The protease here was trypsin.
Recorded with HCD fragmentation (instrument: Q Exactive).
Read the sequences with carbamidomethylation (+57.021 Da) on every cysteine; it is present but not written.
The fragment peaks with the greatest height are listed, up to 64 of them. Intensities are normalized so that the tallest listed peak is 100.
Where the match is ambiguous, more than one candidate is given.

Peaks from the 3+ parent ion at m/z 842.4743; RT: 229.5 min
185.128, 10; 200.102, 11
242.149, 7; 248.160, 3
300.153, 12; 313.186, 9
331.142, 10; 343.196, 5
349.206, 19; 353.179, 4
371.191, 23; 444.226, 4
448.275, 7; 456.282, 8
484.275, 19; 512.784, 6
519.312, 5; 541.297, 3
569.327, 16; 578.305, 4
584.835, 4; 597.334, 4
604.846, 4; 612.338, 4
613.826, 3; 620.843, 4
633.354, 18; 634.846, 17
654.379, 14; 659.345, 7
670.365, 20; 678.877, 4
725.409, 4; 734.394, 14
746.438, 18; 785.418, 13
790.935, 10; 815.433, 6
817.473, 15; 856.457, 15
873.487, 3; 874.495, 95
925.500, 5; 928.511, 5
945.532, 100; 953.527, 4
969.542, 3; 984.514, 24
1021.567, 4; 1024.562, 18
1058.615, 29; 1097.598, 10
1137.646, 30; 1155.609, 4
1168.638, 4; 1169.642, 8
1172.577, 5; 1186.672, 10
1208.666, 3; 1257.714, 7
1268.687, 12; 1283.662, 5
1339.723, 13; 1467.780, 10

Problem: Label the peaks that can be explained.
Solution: 248.160 [y2 +TK], 349.206 [y3 +T], 448.275 [y4 +V], 519.312 [y5 +A], 633.354 [y6 +N], 746.438 [y7 +I], 817.473 [y8 +A], 874.495 [y9 +G], 945.532 [y10 +A], 1058.615 [y11 +I], 1186.672 [y12 +Q], 1257.714 [y13 +A], 1021.567 [y20^2], 185.128 [b2 +AI], 242.149 [b3 +G], 371.191 [b4 +E], 484.275 [b5 +L], 925.500 [b9], 1024.562 [b10 +V], 512.784 [b10^2], 1137.646 [b11 +L], 569.327 [b11^2], 1268.687 [b12 +M], 634.846 [b12^2], 1339.723 [b13 +A], 670.365 [b13^2], 1467.780 [b14 +Q], 734.394 [b14^2], 790.935 [b15^2 +I], 928.511 [y10-NH3], 1169.642 [y12-NH3], 584.835 [y12-H2O^2], 620.843 [y13-NH3^2], 353.179 [b4-H2O], 343.196 [a4], 456.282 [a5], 200.102 [int. AQ], 300.153 [int. IGE], 313.186 [int. PSK], 331.142 [int. MAQ], 444.226 [int. LMAQ], 541.297 [int. PSKEV], 654.379 [int. PSKEVL]

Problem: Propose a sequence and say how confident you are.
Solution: AIGELPSKEVLMAQIAGAINAVTTK
Probability correct: 0.99

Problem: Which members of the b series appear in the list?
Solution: b2, b3, b4, b5, b9, b10, b11, b12, b13, b14 and b15.

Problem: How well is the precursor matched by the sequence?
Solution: Theoretical m/z = 842.4718, thus error = +3.0 ppm.